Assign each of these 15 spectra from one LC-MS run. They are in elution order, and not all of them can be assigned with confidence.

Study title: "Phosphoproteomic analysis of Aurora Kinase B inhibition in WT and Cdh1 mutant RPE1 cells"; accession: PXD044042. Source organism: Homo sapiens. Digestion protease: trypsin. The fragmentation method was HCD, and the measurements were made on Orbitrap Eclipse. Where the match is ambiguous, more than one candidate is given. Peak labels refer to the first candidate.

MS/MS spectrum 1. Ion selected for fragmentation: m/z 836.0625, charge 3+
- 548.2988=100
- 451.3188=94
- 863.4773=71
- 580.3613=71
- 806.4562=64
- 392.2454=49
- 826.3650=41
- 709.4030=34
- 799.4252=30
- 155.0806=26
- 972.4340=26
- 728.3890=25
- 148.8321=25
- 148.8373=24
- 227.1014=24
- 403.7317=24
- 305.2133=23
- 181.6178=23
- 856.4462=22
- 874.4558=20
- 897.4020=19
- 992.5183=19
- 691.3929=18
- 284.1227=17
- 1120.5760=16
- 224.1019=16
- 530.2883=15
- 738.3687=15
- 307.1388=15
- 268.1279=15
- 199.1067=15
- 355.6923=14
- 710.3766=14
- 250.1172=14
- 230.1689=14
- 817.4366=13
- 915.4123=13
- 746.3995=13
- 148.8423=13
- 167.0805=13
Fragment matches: y1 +K[TMTpro] 451.3188; y2 +E 580.3613; y3 +E 709.4030; y4 +P 806.4562; y4(2+) 403.7317; y5 +G 863.4773; y6 +E 992.5183; y8 +GA 1120.5760; b1 +[TMTpro]-S 392.2454; b6 915.4123; b7 +G 972.4340; y3-H2O 691.3929; b3-H3PO4 548.2988; b5-H3PO4 746.3995; b5-H2O 826.3650; b6-H3PO4 817.4366; b6-H2O 897.4020; b7-H3PO4 874.4558; internal GP 155.0806; internal PT 199.1067; internal PE 227.1014; internal EGP 284.1227; intact tag 305.2133
Possible peptides: {"[TMTpro]-SSS[Phospho]PTAGPSTEGAEGPEEK[TMTpro]": 0.85, "[TMTpro]-SS[Phospho]SPTAGPSTEGAEGPEEK[TMTpro]": 0.10}
The doubt is over which residue is modified.
Intensity explained: 72%

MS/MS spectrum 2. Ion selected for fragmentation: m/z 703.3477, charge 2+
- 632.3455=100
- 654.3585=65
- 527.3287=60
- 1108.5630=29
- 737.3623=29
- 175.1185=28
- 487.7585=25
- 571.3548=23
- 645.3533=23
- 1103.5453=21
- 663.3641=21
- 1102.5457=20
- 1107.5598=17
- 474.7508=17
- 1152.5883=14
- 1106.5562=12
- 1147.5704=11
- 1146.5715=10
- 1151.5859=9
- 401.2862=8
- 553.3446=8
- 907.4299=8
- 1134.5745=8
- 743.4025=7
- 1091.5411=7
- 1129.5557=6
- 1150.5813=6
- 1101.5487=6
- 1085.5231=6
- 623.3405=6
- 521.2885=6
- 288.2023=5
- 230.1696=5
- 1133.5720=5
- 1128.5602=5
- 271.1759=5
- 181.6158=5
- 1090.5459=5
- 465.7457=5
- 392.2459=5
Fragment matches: y1 +R 175.1185; y2 +I 288.2023; y3 +L 401.2862; b1 +[TMTpro]-S 392.2459; b2 +E 521.2885; b4 +TD 737.3623; y2-NH3 271.1759; y5-H3PO4 571.3548; b6-H3PO4 907.4299; prec-H3PO4(2+) 654.3585
Possible peptides: {"[TMTpro]-SETDTS[Phospho]LIR": 0.70, "[TMTpro]-SETDT[Phospho]SLIR": 0.30}
The doubt is over which residue is modified.

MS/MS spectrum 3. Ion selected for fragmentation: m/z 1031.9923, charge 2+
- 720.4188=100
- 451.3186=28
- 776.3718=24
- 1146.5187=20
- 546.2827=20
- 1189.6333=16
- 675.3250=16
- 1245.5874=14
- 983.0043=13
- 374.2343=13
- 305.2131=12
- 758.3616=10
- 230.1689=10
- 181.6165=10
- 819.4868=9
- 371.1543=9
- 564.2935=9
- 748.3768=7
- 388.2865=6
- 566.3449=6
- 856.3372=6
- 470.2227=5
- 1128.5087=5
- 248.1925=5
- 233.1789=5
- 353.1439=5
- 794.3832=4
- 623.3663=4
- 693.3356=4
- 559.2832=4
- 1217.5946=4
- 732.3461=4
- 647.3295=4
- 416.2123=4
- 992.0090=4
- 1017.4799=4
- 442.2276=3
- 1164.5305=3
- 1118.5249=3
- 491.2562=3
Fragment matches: y1 +K[TMTpro] 451.3186; y2 +D 566.3449; y3 +G 623.3663; y4 +P 720.4188; y5 +V 819.4868; y9 1189.6333; b3-H3PO4 546.2827; b4-H3PO4 675.3250; b5-H3PO4 776.3718; b5-H2O 856.3372; b8-H3PO4 1017.4799; b9-H3PO4 1146.5187; b10-H3PO4 1245.5874; prec-H3PO4(2+) 983.0043; internal PGSE 371.1543; internal PGSEV 470.2227; intact tag 305.2131
Possible peptides: {"[TMTpro]-S[Phospho]GDETPGSEVPGDK[TMTpro]": 0.85, "[TMTpro]-SGDET[Phospho]PGSEVPGDK[TMTpro]": 0.10}
The doubt is over which residue is modified.
Intensity explained: 71%

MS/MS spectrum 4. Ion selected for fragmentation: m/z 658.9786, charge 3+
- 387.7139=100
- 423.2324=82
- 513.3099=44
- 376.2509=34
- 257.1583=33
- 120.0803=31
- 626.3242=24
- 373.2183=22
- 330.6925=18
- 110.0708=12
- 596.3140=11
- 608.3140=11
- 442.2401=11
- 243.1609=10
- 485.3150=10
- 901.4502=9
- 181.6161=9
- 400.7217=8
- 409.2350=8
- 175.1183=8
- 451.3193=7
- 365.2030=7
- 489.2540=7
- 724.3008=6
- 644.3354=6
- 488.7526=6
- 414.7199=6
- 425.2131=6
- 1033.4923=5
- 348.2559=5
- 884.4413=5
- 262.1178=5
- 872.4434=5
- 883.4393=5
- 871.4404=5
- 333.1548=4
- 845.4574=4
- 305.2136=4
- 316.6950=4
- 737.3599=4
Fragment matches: y1 +R 175.1183; y3 +PT 373.2183; y6 +PSS[Phospho] 724.3008; b1 +[TMTpro]-A 376.2509; b2 +H 513.3099; b2(2+) 257.1583; b3(2+) +F 330.6925; b4(2+) +N 387.7139; b5 +A 845.4574; b5(2+) 423.2324; b6(2+) +M 488.7526; y4-H3PO4 442.2401; y8-H3PO4 901.4502; b5-NH3(2+) 414.7199; a1 348.2559; a2 485.3150; internal FN 262.1178; internal FNA 333.1548; immonium H 110.0708; immonium F 120.0803; intact tag 305.2136; b6(2+) isotope 489.2540
Possible peptides: {"[TMTpro]-AHFNAMFQPSS[Phospho]PTR": 0.95}
Intensity explained: 77%

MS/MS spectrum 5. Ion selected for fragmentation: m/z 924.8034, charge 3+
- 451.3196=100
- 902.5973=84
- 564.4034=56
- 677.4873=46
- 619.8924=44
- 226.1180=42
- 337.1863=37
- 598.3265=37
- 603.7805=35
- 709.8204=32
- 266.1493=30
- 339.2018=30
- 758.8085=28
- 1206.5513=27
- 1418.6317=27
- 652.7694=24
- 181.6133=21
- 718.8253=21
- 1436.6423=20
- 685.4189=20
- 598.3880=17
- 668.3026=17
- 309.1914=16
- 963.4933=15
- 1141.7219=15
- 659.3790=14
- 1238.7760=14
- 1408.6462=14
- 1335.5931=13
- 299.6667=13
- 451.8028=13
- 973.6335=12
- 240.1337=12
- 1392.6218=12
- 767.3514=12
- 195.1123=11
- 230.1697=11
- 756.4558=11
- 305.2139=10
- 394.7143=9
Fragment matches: y1 +K[TMTpro] 451.3196; y2 +I 564.4034; y3 +L 677.4873; y5 +PQ 902.5973; y5(2+) 451.8028; y6 +A 973.6335; y8 +PA 1141.7219; y9 +P 1238.7760; y9(2+) 619.8924; b8(2+) 652.7694; b3-H3PO4 659.3790; b4-H3PO4(2+) 394.7143; b8-H3PO4 1206.5513; b8-H3PO4(2+) 603.7805; b9-H3PO4 1335.5931; b9-H3PO4(2+) 668.3026; b10-H3PO4 1436.6423; b10-H3PO4(2+) 718.8253; b10-H2O(2+) 758.8085; b11-H3PO4(2+) 767.3514; internal PP 195.1123; internal PQ 226.1180; internal PAA 240.1337; internal PPA 266.1493; internal PPAA 337.1863; internal PQL 339.2018; intact tag 305.2139
Possible peptides: {"[TMTpro]-RES[Phospho]ESESDETPPAAPQLIK[TMTpro]": 0.75, "[TMTpro]-RESESES[Phospho]DETPPAAPQLIK[TMTpro]": 0.10, "[TMTpro]-RESES[Phospho]ESDETPPAAPQLIK[TMTpro]": 0.10}
The doubt is over which residue is modified.

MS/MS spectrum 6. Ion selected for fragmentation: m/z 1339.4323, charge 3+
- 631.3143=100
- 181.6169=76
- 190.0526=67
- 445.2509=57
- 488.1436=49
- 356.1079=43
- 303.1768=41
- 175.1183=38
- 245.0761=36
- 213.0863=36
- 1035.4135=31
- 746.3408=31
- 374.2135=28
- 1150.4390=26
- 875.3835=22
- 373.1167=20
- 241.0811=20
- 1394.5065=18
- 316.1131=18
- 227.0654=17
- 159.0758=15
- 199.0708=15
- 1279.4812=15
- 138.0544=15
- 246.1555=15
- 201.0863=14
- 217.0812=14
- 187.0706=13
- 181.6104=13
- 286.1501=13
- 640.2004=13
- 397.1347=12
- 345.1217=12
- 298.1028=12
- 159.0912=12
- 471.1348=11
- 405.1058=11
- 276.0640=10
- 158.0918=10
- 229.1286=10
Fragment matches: y1 +R 175.1183; y2 +A 246.1555; y3 +G 303.1768; y4 +A 374.2135; y5 +A 445.2509; y7 +GE 631.3143; y8 +D 746.3408; y9 +E 875.3835; y10 +C[Carbamidomethyl] 1035.4135; y11 +D 1150.4390; y12 +E 1279.4812; y13 +D 1394.5065; b1 +[Acetyl]-M[Oxidation] 190.0526; y1-NH3 158.0918; y2-NH3 229.1286; y3-NH3 286.1501; b2-CH4SO 241.0811; b3-CH4SO 356.1079; internal DA-CO 159.0758; internal DA 187.0706; internal AE 201.0863; internal DP 213.0863; internal ED-CO 217.0812; internal ED-H2O 227.0654; internal ED 245.0761; internal DC[Carbamidomethyl] 276.0640; internal EDA-H2O 298.1028; internal EDA 316.1131; internal PDC[Carbamidomethyl] 373.1167; internal EDC[Carbamidomethyl] 405.1058; internal DPDC[Carbamidomethyl] 488.1436; immonium W 159.0912
Possible peptides: {"[Acetyl]-M[Oxidation]DDPDC[Carbamidomethyl]DS[Phospho]TWEEDEEDAEDAEDEDC[Carbamidomethyl]EDGEAAGAR": 0.65, "[Acetyl]-M[Oxidation]DDPDC[Carbamidomethyl]DST[Phospho]WEEDEEDAEDAEDEDC[Carbamidomethyl]EDGEAAGAR": 0.25}
The doubt is over which residue is modified.

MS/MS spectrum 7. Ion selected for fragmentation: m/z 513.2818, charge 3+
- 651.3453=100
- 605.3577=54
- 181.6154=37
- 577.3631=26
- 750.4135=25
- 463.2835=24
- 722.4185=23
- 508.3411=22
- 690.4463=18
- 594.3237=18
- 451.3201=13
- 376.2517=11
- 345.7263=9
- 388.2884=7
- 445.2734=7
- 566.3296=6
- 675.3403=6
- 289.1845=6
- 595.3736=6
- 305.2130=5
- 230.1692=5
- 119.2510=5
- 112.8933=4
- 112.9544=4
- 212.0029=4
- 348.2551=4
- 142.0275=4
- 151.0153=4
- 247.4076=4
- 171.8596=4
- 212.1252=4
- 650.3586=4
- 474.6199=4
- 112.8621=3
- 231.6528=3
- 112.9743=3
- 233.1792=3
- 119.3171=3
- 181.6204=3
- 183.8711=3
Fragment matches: y1 +K[TMTpro] 451.3201; y2 +G 508.3411; y3 +S[Phospho] 675.3403; b1 +[TMTpro]-A 376.2517; b2 +S 463.2835; b3 +M 594.3237; b4 +G 651.3453; b5 +V 750.4135; y3-H3PO4 577.3631; y3-H3PO4(2+) 289.1845; y4-H3PO4 690.4463; y4-H3PO4(2+) 345.7263; b2-H2O 445.2734; a1 348.2551; a3 566.3296; a5 722.4185; intact tag 305.2130
Possible peptides: {"[TMTpro]-ASMGVLS[Phospho]GK[TMTpro]": 0.99}
Intensity explained: 65%

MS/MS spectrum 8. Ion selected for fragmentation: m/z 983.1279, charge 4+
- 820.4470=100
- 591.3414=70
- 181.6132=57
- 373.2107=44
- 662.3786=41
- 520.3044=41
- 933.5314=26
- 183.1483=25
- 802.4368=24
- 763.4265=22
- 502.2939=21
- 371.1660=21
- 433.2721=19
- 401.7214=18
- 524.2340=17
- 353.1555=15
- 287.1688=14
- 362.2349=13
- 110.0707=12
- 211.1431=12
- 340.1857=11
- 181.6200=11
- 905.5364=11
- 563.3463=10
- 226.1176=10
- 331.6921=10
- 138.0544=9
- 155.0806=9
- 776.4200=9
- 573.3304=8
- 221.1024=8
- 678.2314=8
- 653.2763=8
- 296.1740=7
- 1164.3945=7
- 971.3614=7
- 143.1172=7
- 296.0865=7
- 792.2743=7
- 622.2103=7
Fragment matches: y3 +HTN 371.1660; y5 +C[Carbamidomethyl]M[Oxidation] 678.2314; y6 +N 792.2743; y9 +ENE 1164.3945; b1 +[TMTpro]-G 362.2349; b2 +A 433.2721; b3 +S 520.3044; b4 +A 591.3414; b5 +A 662.3786; b6 +T 763.4265; b7 +G 820.4470; b8 +I 933.5314; y3-H2O 353.1555; y8-CH4SO 971.3614; b3-H2O 502.2939; b4-H2O 573.3304; b7-H2O 802.4368; a4 563.3463; a8 905.5364; internal IP-CO 183.1483; internal IP 211.1431; internal PLE 340.1857; internal PLES[Phospho]D 622.2103; immonium H 110.0707
Possible peptides: {"[TMTpro]-GASAATGIPLES[Phospho]DEDS[Phospho]NDNDNDIENENC[Carbamidomethyl]M[Oxidation]HTN": 0.90}
Intensity explained: 69%

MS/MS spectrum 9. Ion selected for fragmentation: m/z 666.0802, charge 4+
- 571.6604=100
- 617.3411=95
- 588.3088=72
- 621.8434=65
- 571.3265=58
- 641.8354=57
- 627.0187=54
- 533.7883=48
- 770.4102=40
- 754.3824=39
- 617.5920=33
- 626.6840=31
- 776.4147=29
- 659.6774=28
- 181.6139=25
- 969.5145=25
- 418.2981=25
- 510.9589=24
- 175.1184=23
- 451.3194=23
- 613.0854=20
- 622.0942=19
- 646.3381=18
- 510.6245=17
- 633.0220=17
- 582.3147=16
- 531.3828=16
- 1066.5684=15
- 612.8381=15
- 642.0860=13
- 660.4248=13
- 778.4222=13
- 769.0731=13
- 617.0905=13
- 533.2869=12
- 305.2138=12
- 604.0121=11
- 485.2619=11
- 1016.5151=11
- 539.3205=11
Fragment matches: y1 +R 175.1184; y5 588.3088; b1 +[TMTpro]-L 418.2981; b2 +L 531.3828; b3 +E 660.4248; b10(3+) 510.6245; y7-H3PO4 754.3824; intact tag 305.2138; b10(3+) isotope 510.9589
Possible peptides: {"[TMTpro]-LLEGEEERLRLS[Phospho]PS[Phospho]PTSQR": 0.90}
Intensity explained: 20%

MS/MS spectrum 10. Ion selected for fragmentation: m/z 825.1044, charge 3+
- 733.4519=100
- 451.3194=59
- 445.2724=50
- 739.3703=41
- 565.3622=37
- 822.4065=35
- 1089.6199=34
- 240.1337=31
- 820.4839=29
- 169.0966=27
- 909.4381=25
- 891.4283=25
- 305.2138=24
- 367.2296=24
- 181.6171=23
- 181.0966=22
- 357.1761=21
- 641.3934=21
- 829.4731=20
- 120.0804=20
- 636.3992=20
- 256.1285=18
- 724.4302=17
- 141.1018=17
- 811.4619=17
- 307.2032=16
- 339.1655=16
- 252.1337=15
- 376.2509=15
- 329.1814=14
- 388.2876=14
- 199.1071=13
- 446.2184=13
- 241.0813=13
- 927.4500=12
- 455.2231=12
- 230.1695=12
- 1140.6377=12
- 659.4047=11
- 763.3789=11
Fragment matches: y1 +K[TMTpro] 451.3194; y2 +N 565.3622; y3 +A 636.3992; y4 +P 733.4519; y4(2+) 367.2296; y5 +S 820.4839; y8 +PTA 1089.6199; b1 +[TMTpro]-A 376.2509; b4 +S[Phospho]PV 739.3703; b6 +TS 927.4500; b2-H3PO4 445.2724; b4-H3PO4 641.3934; b5-H2O 822.4065; b6-H3PO4 829.4731; b6-H2O 909.4381; internal PA-CO 141.1018; internal PA 169.0966; internal PT-H2O 181.0966; internal PT 199.1071; internal PAA 240.1337; internal SPA 256.1285; internal TSPA 357.1761; immonium F 120.0804; intact tag 305.2138
Possible peptides: {"[TMTpro]-AS[Phospho]PVTSPAAAFPTASPANK[TMTpro]": 0.99}
Intensity explained: 75%

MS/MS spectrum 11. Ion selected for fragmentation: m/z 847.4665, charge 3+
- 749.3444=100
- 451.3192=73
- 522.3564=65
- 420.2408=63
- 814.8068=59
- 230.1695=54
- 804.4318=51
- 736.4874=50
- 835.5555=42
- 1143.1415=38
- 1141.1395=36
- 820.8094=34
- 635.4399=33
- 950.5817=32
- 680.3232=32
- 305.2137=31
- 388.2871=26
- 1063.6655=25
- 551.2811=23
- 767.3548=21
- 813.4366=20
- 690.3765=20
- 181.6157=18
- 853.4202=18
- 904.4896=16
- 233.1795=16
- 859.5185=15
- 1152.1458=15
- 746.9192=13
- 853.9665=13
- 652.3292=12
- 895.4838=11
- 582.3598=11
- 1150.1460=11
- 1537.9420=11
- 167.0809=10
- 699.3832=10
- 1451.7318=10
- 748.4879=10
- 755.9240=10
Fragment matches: y1 +K[TMTpro] 451.3192; y2 +A 522.3564; y3 +L 635.4399; y4 +T 736.4874; y5 +V 835.5555; y6 +D 950.5817; y7 +L 1063.6655; y8(2+) +K[TMTpro] 748.4879; b1 +[TMTpro]-D 420.2408; b2 +M 551.2811; b3 +E 680.3232; b4 +S 767.3548; b9(2+) 853.4202; b4-H2O 749.3444; b7-H3PO4(2+) 690.3765; b8-H3PO4(2+) 746.9192; b9-H3PO4(2+) 804.4318; b10-H3PO4(2+) 853.9665; b11-H3PO4(2+) 904.4896; a3 652.3292; prec-H3PO4(3+) 814.8068; intact tag 305.2137
Possible peptides: {"[TMTpro]-DMESPT[Phospho]K[TMTpro]LDVTLAK[TMTpro]": 0.55, "[TMTpro]-DMES[Phospho]PTK[TMTpro]LDVTLAK[TMTpro]": 0.45}
The doubt is over which residue is modified.

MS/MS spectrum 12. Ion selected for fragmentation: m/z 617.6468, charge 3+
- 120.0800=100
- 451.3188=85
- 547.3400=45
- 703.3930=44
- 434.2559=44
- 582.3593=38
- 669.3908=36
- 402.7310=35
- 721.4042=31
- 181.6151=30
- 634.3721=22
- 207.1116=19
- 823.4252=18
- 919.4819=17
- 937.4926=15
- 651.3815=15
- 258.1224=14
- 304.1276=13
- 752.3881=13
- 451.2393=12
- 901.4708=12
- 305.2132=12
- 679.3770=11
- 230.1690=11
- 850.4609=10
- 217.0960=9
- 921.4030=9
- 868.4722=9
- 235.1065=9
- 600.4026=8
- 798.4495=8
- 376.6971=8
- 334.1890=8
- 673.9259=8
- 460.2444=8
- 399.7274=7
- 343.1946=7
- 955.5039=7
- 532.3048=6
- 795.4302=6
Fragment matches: y1 +K[TMTpro] 451.3188; y2 +M 582.3593; b1 +[TMTpro]-E 434.2559; b2 +L 547.3400; b3 +S 634.3721; b4 +S 721.4042; b5 +F 868.4722; b6 +S 955.5039; y3-H3PO4 651.3815; y4-H3PO4 798.4495; y4-H3PO4(2+) 399.7274; b4-H2O 703.3930; b5-H2O 850.4609; b6-H2O 937.4926; internal SF-CO 207.1116; internal SF-H2O 217.0960; internal SF 235.1065; immonium F 120.0800; intact tag 305.2132
Possible peptides: {"[TMTpro]-ELSSFSFS[Phospho]MK[TMTpro]": 0.90, "[TMTpro]-ELSSFS[Phospho]FSMK[TMTpro]": 0.05}
The doubt is over which residue is modified.
Intensity explained: 64%

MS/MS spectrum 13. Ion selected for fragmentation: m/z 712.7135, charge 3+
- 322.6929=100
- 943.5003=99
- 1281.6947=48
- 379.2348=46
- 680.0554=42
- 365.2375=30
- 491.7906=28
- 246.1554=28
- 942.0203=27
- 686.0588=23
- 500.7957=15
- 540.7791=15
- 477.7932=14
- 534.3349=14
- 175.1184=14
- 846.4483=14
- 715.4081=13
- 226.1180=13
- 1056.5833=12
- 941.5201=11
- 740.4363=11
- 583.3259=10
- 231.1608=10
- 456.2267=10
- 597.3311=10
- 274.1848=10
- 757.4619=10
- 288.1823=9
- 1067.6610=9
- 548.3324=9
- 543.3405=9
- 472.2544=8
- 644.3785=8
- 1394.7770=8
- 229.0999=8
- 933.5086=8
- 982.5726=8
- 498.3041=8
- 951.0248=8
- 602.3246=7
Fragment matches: y1 +R 175.1184; y2 +A 246.1554; y5 +NLE 602.3246; y6 +L 715.4081; y7 +M 846.4483; y8 +P 943.5003; y8(2+) 472.2544; y9 +I 1056.5833; y11 +PQ 1281.6947; y12 +L 1394.7770; b1(2+) +[TMTpro]-R 231.1608; b2(2+) +N 288.1823; b6(2+) 540.7791; b3-H3PO4 644.3785; b3-H3PO4(2+) 322.6929; b4-H3PO4 757.4619; b4-H3PO4(2+) 379.2348; b6-H3PO4 982.5726; b6-H3PO4(2+) 491.7906; b7-H3PO4(2+) 548.3324; prec-H3PO4(3+) 680.0554; internal PQ 226.1180; internal PM 229.0999; internal PMLN 456.2267
Possible peptides: {"[TMTpro]-RNS[Phospho]LPQIPMLNLEAR": 0.99}
Intensity explained: 73%

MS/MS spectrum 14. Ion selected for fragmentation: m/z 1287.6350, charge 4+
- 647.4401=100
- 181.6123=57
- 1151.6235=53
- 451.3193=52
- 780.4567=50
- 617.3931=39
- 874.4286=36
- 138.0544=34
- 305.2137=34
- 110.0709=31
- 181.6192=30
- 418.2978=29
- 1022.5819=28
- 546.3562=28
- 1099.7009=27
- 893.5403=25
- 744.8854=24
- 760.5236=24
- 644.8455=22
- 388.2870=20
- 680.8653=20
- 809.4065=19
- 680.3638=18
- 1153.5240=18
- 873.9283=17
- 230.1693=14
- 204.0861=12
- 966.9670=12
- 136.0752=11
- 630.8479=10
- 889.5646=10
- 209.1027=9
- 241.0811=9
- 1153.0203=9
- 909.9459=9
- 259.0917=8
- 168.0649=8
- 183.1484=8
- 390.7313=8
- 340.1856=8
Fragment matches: y1 +K[TMTpro] 451.3193; y3 +PV 647.4401; y4 +L 760.5236; y5 +E 889.5646; y7 +PI 1099.7009; b1 +[TMTpro]-L 418.2978; b2 +Q 546.3562; b3 +A 617.3931; b4 +Y 780.4567; b5 +L 893.5403; b6 +E 1022.5819; b7 +E 1151.6235; b8(2+) +H 644.8455; b9(2+) +A 680.3638; b10(2+) +E 744.8854; b11(2+) +E 809.4065; b12(2+) +E 873.9283; b17(2+) 1153.0203; internal HA 209.1027; internal EE-H2O 241.0811; internal EE 259.0917; internal PIE 340.1856; immonium H 110.0709; immonium Y 136.0752; intact tag 305.2137; b9(2+) isotope 680.8653; b12(2+) isotope 874.4286; b17(2+) isotope 1153.5240
Possible peptides: {"[TMTpro]-LQAYLEEHAEEEANEEDVLGDET[Phospho]EEEETK[TMTpro]PIELPVK[TMTpro]": 0.50, "[TMTpro]-LQAYLEEHAEEEANEEDVLGDETEEEET[Phospho]K[TMTpro]PIELPVK[TMTpro]": 0.50}
The doubt is over which residue is modified.

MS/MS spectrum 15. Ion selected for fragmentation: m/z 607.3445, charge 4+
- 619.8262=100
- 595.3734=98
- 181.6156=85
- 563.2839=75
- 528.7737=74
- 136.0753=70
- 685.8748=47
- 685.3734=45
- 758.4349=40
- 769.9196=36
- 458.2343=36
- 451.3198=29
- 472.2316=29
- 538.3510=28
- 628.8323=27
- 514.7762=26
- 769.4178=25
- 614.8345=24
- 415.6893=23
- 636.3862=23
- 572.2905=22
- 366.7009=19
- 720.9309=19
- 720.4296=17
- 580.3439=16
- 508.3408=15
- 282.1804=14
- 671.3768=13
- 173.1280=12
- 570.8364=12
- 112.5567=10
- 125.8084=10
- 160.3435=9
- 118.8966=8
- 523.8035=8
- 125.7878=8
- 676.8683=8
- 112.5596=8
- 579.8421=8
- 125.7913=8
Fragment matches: y1 +K[TMTpro] 451.3198; y2 +S 538.3510; y3 +G 595.3734; y4 +Y 758.4349; b4(2+) 415.6893; b5(2+) +I 472.2316; b6(2+) +I 528.7737; b7(2+) +S 572.2905; b8(2+) +L 628.8323; b9(2+) +L 685.3734; b4-H3PO4(2+) 366.7009; b7-H2O(2+) 563.2839; b8-H3PO4(2+) 579.8421; b8-H2O(2+) 619.8262; b9-H3PO4(2+) 636.3862; b11-H2O(2+) 769.4178; immonium Y 136.0753; b9(2+) isotope 685.8748; b11-H2O(2+) isotope 769.9196
Possible peptides: {"[TMTpro]-RSS[Phospho]DIISLLVSIYGSK[TMTpro]": 0.60, "[TMTpro]-RS[Phospho]SDIISLLVSIYGSK[TMTpro]": 0.40}
The doubt is over which residue is modified.